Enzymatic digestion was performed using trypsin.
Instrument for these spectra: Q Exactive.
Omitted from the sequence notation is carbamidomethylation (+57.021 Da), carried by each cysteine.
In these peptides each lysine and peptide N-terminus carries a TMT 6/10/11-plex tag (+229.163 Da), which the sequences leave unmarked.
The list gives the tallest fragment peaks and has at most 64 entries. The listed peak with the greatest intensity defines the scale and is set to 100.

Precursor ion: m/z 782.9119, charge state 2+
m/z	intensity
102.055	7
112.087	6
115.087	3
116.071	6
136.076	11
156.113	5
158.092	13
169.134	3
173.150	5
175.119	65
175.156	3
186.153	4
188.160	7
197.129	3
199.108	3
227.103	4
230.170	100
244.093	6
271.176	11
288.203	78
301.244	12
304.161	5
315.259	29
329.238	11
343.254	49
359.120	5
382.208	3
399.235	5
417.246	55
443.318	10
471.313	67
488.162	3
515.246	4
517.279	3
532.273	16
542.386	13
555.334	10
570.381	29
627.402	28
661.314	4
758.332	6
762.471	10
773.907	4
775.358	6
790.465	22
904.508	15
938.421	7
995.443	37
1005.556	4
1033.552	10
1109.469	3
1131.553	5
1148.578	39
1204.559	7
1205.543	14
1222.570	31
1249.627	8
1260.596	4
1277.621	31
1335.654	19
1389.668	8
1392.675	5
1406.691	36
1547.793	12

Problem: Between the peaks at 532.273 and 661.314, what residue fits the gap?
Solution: Observed 129.041, residue mass 129.043, matched to glutamate (E).

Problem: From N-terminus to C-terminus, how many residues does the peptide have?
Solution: Residue count: 11.

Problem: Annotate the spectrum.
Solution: y_1 +R (175.119); y_2 +I (288.203); y_3 +E (417.246); y_4 +D (532.273); y_5 +E (661.314); y_6 +N (775.358); y_7 +Y (938.421); y_8 +G (995.443); y_10 +QV (1222.570); b_1 +L (343.254); b_2 +Q (471.313); b_3 +V (570.381); b_4 +G (627.402); b_5 +Y (790.465); b_6 +N (904.508); b_7 +E (1033.552); b_8 +D (1148.578); b_9 +E (1277.621); y_1-NH3 (158.092); y_2-NH3 (271.176); y_3-H2O (399.235); y_4-NH3 (515.246); y_6-NH3 (758.332); y_10-H2O (1204.559); y_10-NH3 (1205.543); b_8-NH3 (1131.553); b_9-NH3 (1260.596); a_1 (315.259); a_2 (443.318); a_3 (542.386); a_5 (762.471); a_7 (1005.556); a_9 (1249.627); parent-H2O++ (773.907); NE internal (244.093); NED internal (359.120); NEDE internal (488.162); E immonium (102.055); R-NH3 immonium (112.087); Y immonium (136.076); whole tag (230.170)

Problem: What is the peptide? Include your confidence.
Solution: LQVGYNEDEIR
How sure: 0.99